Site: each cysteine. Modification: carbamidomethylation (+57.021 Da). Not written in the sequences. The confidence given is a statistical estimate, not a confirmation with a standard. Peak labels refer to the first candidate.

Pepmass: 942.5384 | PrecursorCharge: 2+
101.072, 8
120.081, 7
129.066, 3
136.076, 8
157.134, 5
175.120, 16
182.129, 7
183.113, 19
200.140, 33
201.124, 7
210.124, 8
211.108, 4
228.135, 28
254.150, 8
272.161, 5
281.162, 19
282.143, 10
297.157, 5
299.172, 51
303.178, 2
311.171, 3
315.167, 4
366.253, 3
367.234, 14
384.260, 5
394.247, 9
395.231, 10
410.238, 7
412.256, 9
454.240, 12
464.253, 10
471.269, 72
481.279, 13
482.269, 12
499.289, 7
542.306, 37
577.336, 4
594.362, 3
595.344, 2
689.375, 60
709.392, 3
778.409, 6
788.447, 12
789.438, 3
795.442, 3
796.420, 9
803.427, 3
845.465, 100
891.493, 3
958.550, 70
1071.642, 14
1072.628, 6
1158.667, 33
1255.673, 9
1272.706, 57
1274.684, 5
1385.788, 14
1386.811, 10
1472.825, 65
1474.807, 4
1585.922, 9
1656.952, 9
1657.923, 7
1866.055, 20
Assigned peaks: 101.072 is a1; 120.081 is Imm-F; 175.120 is y1; 183.113 is internal IS-H2O; 200.140 is a2; 201.124 is internal IS; 210.124 is b2-H2O; 211.108 is b2-NH3; 228.135 is b2; 254.150 is internal AIS-H2O; 272.161 is internal AIS; 281.162 is b3-H2O; 282.143 is b3-NH3; 297.157 is internal PAQ; 299.172 is b3; 303.178 is y2; 315.167 is internal SLN; 384.260 is a4; 394.247 is b4-H2O; 395.231 is b4-NH3; 412.256 is b4; 454.240 is y4-NH3; 471.269 is y4; 481.279 is b5-H2O; 499.289 is b5; 542.306 is y5; 594.362 is b6-H2O; 595.344 is b6-NH3; 689.375 is y6; 709.392 is b7-NH3; 788.447 is y7; 795.442 is b8-H2O; 796.420 is b8-NH3; 845.465 is y8; 958.550 is y9; 1071.642 is y10; 1158.667 is y11; 1255.673 is y12-NH3; 1272.706 is y12; 1385.788 is y13; 1472.825 is y14; 1585.922 is y15; 1656.952 is y16
Peptide matches: {"QVAISLNSLLGVFAPAQR": 0.99}
Modified residues: none | Theoretical neutral mass: 1883.0629 Da | Precursor error: -0.3 ppm | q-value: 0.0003 | Residues the ladder does not order: Q1-V2, P15-A16

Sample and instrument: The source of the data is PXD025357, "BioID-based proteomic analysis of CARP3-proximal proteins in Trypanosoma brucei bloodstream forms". Source organism: Trypanosoma brucei. Conditions of this sample: material: cells; time: bloodstream form. The peptides come from proteins digested with trypsin. The spectra were recorded on Q Exactive. The software merged each recognised isotope cluster into one peak at charge 1.